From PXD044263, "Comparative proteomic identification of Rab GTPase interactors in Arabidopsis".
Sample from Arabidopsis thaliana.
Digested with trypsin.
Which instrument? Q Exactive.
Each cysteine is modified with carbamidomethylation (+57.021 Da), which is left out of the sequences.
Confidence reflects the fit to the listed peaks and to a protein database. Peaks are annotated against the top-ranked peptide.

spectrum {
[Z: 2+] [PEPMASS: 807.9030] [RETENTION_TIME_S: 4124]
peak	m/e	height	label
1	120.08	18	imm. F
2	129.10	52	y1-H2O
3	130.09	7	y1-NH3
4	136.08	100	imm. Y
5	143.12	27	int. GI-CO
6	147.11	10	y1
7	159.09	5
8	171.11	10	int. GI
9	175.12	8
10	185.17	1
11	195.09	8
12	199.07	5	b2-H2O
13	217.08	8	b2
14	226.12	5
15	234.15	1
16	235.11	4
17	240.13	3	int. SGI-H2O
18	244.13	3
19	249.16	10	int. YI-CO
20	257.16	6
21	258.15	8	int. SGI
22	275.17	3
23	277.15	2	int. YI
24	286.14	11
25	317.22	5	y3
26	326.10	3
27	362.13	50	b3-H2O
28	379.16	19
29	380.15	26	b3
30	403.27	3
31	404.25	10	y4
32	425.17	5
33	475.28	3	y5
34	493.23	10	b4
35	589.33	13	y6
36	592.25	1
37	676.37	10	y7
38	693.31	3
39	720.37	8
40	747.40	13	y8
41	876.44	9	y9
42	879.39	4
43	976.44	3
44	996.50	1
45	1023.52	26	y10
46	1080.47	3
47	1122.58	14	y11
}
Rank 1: DTYIVFEASNASGIK - 99%
Calculated mass: 1613.7937 Da
Bonds covered: 12 of 14
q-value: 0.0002
Stretches of unproven order: D1-T2, G13-I14